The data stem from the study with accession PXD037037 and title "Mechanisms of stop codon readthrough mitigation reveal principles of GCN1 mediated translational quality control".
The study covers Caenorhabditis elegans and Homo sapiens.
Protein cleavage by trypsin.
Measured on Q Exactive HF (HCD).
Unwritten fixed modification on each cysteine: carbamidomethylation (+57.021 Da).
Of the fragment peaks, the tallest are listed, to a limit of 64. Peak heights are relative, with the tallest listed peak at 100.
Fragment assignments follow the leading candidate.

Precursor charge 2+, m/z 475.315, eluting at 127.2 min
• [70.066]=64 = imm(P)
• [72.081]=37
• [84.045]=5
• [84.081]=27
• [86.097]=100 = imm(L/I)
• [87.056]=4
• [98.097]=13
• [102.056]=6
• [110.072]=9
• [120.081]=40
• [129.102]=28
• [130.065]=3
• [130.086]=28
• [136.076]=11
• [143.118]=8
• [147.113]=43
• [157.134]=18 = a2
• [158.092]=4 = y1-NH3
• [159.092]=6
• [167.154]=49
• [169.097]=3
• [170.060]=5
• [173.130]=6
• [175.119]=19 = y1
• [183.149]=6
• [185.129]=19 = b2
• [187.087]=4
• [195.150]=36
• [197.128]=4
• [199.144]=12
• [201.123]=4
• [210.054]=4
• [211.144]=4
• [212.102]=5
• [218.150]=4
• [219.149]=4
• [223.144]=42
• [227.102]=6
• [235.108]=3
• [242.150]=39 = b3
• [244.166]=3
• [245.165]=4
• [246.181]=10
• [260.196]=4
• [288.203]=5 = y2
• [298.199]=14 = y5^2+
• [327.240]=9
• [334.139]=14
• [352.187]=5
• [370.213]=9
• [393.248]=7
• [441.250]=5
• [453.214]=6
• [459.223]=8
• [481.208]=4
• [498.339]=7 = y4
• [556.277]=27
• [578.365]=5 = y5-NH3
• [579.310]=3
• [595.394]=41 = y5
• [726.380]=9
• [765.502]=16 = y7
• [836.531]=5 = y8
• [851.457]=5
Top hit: LAGLPPILR [99%]
Formula: C45H80N12O10 | Calculated mass: 948.6120 Da | Explained intensity: 37% | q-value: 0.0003 | Protein match: tRNA endonuclease vms-1 (vms-1, P34511) | Species: Caenorhabditis elegans